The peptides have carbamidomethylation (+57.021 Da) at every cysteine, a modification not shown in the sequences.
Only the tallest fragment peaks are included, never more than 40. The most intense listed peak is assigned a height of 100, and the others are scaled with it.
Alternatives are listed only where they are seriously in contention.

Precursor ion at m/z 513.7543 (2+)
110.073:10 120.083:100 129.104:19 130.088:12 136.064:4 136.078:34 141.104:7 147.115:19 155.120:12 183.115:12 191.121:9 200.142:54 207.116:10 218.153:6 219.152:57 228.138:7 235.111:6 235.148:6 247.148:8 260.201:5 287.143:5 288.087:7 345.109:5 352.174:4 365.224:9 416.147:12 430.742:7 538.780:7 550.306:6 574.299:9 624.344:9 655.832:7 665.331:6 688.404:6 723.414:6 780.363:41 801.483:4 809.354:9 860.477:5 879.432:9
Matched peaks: 120.083 immonium F; 129.104 y1-H2O; 130.088 y1-NH3; 147.115 y1; 200.142 y2-H2O; 218.153 y2; 219.152 a2; 247.148 b2; 345.109 internal DDN; 365.224 y3; 416.147 internal DDNA; 550.306 y5; 665.331 y6; 780.363 y7; 809.354 b7; 879.432 y8
First choice: FVDDNAFAK
Confidence in the match: high
Mods: none | Formula: C47H67N11O15 | Share of listed intensity explained: 65% | Bonds covered: 7 of 8 | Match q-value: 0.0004 | Organism: Brochothrix thermosphacta | Precursor neutral mass: 1025.494 Da | Order not fixed by the main ion series: N5-A6

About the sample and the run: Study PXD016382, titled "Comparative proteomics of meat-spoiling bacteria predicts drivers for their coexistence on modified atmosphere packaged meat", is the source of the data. Enzymatic digestion was performed using trypsin. Tandem mass spectra were obtained on Q Exactive HF-X by means of HCD fragmentation.